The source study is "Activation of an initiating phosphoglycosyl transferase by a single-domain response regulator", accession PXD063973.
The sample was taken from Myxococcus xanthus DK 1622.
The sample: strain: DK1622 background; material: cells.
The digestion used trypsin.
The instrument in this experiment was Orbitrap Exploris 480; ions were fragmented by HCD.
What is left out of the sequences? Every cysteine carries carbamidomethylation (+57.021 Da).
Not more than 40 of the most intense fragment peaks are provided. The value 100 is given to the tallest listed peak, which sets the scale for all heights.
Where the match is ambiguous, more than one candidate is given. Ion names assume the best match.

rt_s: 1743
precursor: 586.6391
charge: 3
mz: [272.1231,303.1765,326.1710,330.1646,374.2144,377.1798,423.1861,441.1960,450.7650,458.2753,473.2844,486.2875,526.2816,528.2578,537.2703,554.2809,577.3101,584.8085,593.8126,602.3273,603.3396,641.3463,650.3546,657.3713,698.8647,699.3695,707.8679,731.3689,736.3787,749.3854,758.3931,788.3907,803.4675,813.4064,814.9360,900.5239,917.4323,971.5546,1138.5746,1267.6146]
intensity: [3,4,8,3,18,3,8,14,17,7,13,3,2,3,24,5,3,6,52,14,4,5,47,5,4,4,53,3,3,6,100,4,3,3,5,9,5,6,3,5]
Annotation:
303.1765  y2
326.1710  b3-H2O
330.1646  internal LTD
374.2144  y3
441.1960  b4-H2O
473.2844  y4
537.2703  y9^2
554.2809  b5-H2O
584.8085  y10-H2O^2
593.8126  y10^2
602.3273  y5
641.3463  y11-H2O^2
650.3546  y11^2
698.8647  y12-H2O^2
699.3695  y12-H2O^2 isotope
707.8679  y12^2
731.3689  y6
749.3854  y13-H2O^2
758.3931  y13^2
788.3907  y7
814.9360  y14^2
917.4323  y8
1138.5746  b10-H2O
1267.6146  b11-H2O
Putative peptide: ELTDLLREGEEVAQR [near certain, 99%]
PTMs: none; Chemical formula: C73H124N22O28; Calculated mass: 1756.8955 Da; Intensity explained: 83%; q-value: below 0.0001; Order taken from the database: Q14-R15